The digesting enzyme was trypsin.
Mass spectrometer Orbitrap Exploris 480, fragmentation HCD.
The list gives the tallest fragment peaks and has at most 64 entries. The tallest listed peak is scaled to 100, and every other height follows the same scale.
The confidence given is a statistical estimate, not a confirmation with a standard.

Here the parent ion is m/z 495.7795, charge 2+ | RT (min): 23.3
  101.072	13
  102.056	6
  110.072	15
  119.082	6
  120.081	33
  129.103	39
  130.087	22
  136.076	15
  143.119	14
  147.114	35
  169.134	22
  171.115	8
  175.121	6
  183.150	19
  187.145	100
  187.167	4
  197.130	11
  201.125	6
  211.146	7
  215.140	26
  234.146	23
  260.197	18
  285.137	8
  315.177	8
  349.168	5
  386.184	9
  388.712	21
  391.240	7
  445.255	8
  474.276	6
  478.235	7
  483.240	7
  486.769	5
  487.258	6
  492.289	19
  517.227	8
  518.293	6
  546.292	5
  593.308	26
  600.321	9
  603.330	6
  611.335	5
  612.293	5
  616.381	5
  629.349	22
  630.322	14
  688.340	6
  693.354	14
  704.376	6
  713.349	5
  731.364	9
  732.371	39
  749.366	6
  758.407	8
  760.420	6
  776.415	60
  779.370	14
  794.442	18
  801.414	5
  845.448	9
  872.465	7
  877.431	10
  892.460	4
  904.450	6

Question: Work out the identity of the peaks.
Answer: {"147.114": "y1", "260.197": "y2", "391.240": "y3", "492.289": "y4", "629.349": "y5", "315.177": "y5(2+)", "776.415": "y6", "388.712": "y6(2+)", "445.255": "y7(2+)", "215.140": "b2", "600.321": "b5", "731.364": "b6", "129.103": "y1-18", "130.087": "y1-17", "474.276": "y4-18", "611.335": "y5-18", "758.407": "y6-18", "197.130": "b2-18", "713.349": "b6-18", "187.145": "a2", "486.769": "precursor-18(2+)", "285.137": "internal-FH", "386.184": "internal-FHT", "483.240": "internal-HTML", "517.227": "internal-FHTM", "110.072": "imm. H", "120.081": "imm. F"}

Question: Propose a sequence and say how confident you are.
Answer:
* TLFHTMLK (very strong, 99%)

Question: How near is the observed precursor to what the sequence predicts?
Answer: From the calculated m/z, 495.7757, an error of +7.7 ppm follows.

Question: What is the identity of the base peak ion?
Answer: It is a2 at m/z 187.145: the first 2 residues (TL), charge 1+, minus CO.